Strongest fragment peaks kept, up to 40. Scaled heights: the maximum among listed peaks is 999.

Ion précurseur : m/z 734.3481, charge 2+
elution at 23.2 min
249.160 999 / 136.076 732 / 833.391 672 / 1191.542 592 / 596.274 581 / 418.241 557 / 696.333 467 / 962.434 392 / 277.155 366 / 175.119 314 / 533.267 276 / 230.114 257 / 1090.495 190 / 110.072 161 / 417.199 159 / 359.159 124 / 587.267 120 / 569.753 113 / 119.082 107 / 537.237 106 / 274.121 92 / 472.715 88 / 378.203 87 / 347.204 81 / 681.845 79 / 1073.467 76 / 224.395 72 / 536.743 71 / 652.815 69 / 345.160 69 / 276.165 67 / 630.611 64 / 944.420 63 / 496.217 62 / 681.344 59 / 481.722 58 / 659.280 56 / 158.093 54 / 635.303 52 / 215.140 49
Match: YITQEHYDAATR
How sure: 99%
PTMs: none
Precursor mass error: +1.8 ppm
Matched intensity: 92%
Bond coverage: 11 of 11
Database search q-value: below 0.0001
Ions assigned:
  249.160 a2
  136.076 imm(Y)
  833.391 y7
  1191.542 y10
  596.274 y10^2+
  418.241 y4
  696.333 y6
  962.434 y8
  277.155 b2
  175.119 y1
  533.267 y5
  230.114 int. TQ
  1090.495 y9
  110.072 imm(H)
  417.199 y7^2+
  359.159 int. TQE
  587.267 y10-H2O^2+
  537.237 y9-NH3^2+
  472.715 y8-H2O^2+
  378.203 b3
  347.204 y3
  1073.467 y9-NH3
  536.743 y9-H2O^2+
  652.815 y11^2+
  276.165 y2
  944.420 y8-H2O
  496.217 int. TQEH
  481.722 y8^2+
  158.093 y1-NH3
  635.303 b5
  215.140 int. IT

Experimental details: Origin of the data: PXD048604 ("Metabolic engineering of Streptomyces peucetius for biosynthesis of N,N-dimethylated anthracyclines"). The origin of the sample is Streptomyces peucetius subsp. caesius. Peptides were produced with trypsin as the protease. How were the spectra acquired? On Q Exactive HF, using HCD.